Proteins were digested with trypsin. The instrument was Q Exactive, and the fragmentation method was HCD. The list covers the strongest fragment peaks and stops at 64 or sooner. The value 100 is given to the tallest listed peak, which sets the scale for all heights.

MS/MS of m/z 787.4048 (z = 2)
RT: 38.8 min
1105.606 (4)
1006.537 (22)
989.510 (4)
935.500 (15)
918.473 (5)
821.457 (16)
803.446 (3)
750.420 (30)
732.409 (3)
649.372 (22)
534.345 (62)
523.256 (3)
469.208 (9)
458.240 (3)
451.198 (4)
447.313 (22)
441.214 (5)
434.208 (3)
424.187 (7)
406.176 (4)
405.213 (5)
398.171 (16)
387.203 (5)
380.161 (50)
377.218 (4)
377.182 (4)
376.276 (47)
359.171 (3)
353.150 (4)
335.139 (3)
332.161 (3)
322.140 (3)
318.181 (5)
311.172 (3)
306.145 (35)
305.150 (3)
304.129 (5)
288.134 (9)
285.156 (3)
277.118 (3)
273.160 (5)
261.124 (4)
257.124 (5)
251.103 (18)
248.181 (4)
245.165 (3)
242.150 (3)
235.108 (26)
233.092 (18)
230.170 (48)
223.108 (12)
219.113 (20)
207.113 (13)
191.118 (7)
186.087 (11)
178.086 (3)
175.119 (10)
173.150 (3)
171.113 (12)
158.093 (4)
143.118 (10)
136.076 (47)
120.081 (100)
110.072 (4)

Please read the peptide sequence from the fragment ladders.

In neutral form, the 2+ precursor at m/z 787.4048 has a mass of 1572.795 Da.

y fragments, read from the C-terminus, starting with one water and one proton (19.018):
y1 376.276: +357.258 = K(+229.16)
y2 447.313: +71.037 = A
y3 534.345: +87.032 = S
y4 649.372: +115.027 = D
y5 750.420: +101.048 = T
y6 821.457: +71.037 = A
y7 935.500: +114.043 = N
y8 1006.537: +71.037 = A
y9 1105.606: +99.069 = V
Delta mass, final y ion to intact peptide (MH+): 468.20 = residues left unassigned

Beginning at a proton (1.007), read the b ions from the N-terminus:
b2 251.103: +250.096 = a gap that could be S + Y
b3 398.171: +147.068 = F
b4 469.208: +71.037 = A

The steps fix [gap 250.096]FAVANATDSAK(tmt), where a mass stands for residues that they leave open.

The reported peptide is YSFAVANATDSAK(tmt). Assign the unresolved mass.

Gap 250.096 -> YS (250.095)
Peptide mass: 1572.799 Da (calculated).

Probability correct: 0.99
Peak labels:
120.08	immonium F
534.35	y3
380.16	b3-H2O
230.17	intact tag
376.28	y1
136.08	immonium Y
306.15	internal SFA
750.42	y5
235.11	internal SF
649.37	y4
1006.54	y8
447.31	y2
219.11	internal FA
251.10	b2
233.09	b2-H2O
821.46	y6
398.17	b3
935.50	y7
207.11	internal SF-CO
171.11	internal AV
223.11	a2
186.09	internal AN
143.12	internal AV-CO
469.21	b4
288.13	internal SFA-H2O
191.12	internal FA-CO
918.47	y7-NH3
441.21	a4
318.18	internal FAV
257.12	internal ANA
405.21	internal SFAV
158.09	internal AN-CO
451.20	b4-H2O
1105.61	y9
989.51	y8-NH3
242.15	internal AVA
732.41	y5-H2O
803.45	y6-H2O
285.16	internal VAN